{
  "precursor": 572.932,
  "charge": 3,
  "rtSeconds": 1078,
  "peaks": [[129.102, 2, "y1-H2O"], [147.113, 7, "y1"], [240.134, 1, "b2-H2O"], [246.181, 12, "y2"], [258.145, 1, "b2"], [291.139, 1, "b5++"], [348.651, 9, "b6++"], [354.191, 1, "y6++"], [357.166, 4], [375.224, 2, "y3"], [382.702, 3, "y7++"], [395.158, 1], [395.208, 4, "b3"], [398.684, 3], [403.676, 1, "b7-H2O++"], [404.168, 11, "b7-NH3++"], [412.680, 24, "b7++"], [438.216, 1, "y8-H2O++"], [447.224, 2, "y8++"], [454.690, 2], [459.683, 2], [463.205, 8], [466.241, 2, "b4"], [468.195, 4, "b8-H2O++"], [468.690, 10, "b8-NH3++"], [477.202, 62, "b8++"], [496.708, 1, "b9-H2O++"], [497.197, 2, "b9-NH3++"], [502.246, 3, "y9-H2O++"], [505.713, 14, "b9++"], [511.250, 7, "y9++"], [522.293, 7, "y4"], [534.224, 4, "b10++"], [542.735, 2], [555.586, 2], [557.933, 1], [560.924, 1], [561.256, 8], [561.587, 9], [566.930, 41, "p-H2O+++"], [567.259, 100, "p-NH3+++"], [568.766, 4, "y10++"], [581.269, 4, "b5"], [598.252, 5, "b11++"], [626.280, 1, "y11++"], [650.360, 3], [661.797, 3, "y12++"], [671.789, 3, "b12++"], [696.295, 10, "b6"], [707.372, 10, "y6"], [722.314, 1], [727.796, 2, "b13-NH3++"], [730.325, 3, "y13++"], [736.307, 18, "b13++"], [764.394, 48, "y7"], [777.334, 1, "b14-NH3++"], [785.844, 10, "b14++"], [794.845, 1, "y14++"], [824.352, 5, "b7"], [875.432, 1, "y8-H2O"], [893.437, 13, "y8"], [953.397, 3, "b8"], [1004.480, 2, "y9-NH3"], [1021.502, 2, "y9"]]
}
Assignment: KEHADDQEGGQFEVK
ID confidence: high
Mods: none | Formula: C72H109N21O28 | Theoretical neutral mass: 1715.7751 Da | Measured neutral mass: 1715.774 Da

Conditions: Sample details: run type: standard. Dissociation method: HCD. These are synthetic peptides, not a digest.